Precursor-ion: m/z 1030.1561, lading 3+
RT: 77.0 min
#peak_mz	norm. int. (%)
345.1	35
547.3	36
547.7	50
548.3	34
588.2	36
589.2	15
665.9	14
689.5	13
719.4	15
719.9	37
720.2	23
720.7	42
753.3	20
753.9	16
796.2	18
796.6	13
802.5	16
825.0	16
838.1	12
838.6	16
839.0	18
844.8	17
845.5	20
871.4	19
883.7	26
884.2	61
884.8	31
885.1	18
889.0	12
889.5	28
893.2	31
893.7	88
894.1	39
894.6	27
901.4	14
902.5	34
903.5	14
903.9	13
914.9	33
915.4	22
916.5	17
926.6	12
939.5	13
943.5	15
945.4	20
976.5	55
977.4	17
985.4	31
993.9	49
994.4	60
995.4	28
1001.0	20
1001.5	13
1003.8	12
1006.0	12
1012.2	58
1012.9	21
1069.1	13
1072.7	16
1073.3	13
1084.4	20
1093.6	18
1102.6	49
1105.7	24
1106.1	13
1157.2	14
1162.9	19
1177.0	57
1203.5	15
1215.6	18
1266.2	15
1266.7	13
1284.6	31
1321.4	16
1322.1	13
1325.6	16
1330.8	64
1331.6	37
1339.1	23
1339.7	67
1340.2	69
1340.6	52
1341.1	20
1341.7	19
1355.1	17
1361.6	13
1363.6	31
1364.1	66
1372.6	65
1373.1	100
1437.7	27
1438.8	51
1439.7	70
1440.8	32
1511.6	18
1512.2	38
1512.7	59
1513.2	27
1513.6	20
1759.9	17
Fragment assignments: y4 (345.1) | y7 (689.5) | b6 (802.5) | b7-H2O (871.4) | b7 (889.5) | b16(2+) (914.9) | b17(2+) (943.5) | b8 (976.5) | b8+i (977.4) | b18(2+) (994.4) | b20-H2O(2+) (1069.1) | y12-H2O (1084.4) | y12 (1102.6) | y13 (1203.5) | b11 (1215.6) | b24-H2O(2+) (1284.6) | b25(2+) (1322.1) | b12 (1330.8) | b12+i (1331.6) | y15 (1361.6) | b26-H2O(2+) (1363.6) | b26(2+) (1372.6)
Peptide candidates:
1. [TMTpro]-SGAPNASSPAADPWNTGTPATSGWGTPGTA	strong, 90%
PTMs: a TMTpro tag on the N-terminus
Calculated mass: 3087.4495 Da
Share of listed intensity explained: 23%
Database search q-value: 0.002
Protein: Single-stranded DNA-binding protein (KY5_2580, A0A291Q7S6)
Protein positions: 123-152
Peptide ends: one end was not made by the enzyme
Residues whose order the peaks leave open: S1-A6, P9-A11, P13-N15, P19-G23, W24-G25, P27-A30

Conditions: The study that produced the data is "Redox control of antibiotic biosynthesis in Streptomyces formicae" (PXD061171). The sample analysed here came from Streptomyces formicae. Experimental condition: material: whole-cell biomass; medium: SFM agar; time: 5 days growth. Proteins were cut into peptides with trypsin. The instrument in this experiment was Orbitrap Eclipse; ions were fragmented by CID. Expect fragment mass errors of up to 0.5 m/z.